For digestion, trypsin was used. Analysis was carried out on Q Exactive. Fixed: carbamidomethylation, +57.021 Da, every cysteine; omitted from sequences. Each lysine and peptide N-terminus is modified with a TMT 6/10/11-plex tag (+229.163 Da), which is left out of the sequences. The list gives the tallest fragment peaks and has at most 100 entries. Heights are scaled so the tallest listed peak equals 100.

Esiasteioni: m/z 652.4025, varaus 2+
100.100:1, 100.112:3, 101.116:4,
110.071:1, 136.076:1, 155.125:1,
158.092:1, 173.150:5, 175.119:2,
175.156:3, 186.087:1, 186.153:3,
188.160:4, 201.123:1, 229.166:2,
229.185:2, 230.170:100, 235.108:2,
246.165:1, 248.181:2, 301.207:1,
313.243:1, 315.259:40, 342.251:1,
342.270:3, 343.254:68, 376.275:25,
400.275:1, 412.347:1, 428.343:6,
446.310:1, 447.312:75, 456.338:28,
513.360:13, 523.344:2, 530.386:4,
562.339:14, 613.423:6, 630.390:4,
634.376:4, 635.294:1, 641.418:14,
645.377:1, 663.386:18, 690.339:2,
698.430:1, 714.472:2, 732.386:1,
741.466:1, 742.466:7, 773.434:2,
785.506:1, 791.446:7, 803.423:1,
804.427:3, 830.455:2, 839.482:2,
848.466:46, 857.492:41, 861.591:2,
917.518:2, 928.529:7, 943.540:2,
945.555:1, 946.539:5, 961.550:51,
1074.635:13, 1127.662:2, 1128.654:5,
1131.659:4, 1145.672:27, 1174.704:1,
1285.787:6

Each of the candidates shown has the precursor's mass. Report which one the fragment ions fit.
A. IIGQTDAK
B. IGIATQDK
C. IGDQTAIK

A, IIGQTDAK. For the b and y ions, the match counts are 14 for A, 7 for B and 5 for C.

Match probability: 0.99
Peak labels: 230.170 = intact tag | 447.312 = y2 | 343.254 = b1 | 961.550 = y7 | 848.466 = y6 | 857.492 = b6 | 315.259 = a1 | 456.338 = b2 | 376.275 = y1 | 663.386 = y4 | 641.418 = b4 | 562.339 = y3 | 513.360 = b3 | 928.529 = b7 | 791.446 = y5 | 742.466 = b5 | 428.343 = a2 | 613.423 = a4 | 943.540 = y7-H2O | 714.472 = a5 | 830.455 = y6-H2O | 773.434 = y5-H2O | 839.482 = b6-H2O | 186.087 = int GQ | 645.377 = y4-H2O | 158.092 = int GQ-CO